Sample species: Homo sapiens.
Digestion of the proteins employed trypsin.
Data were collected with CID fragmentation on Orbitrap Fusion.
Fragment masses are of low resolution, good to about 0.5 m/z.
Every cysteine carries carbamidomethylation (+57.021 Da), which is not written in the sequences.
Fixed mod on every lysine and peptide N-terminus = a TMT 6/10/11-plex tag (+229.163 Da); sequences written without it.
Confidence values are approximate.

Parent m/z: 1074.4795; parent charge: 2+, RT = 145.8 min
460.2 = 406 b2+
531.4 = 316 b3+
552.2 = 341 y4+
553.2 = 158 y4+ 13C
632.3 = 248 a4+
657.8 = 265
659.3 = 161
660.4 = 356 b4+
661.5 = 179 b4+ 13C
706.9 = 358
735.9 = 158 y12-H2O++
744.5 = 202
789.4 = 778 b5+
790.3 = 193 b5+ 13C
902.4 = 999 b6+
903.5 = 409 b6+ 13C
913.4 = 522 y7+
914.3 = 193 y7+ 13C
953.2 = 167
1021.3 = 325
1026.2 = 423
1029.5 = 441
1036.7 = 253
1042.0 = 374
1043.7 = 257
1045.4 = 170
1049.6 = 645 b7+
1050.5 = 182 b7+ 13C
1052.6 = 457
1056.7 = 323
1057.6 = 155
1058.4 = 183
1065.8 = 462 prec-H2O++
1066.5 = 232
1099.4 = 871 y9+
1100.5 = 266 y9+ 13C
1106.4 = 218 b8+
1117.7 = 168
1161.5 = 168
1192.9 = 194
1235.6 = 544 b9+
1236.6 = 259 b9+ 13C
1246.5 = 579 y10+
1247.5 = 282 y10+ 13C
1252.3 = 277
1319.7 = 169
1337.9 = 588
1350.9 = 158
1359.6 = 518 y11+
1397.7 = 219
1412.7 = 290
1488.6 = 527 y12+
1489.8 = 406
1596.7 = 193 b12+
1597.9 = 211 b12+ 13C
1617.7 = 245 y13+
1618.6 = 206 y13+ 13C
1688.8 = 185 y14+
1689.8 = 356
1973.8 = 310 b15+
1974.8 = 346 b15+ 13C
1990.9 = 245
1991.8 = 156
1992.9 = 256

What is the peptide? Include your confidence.
TEAEELFGETMEMMDR (near certain, 99%)

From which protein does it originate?
Laminin subunit beta-3 (LAMB3, Q13751), residues 1110 to 1125.

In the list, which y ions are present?
y4, y7, y9, y10, y11, y12, y13 and y14.

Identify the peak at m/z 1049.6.
You are looking at b7+ at m/z 1049.6, which corresponds to the first 7 residues (TEAEELF), charge 1+.

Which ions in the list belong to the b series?
b2, b3, b4, b5, b6, b7, b8, b9, b12 and b15.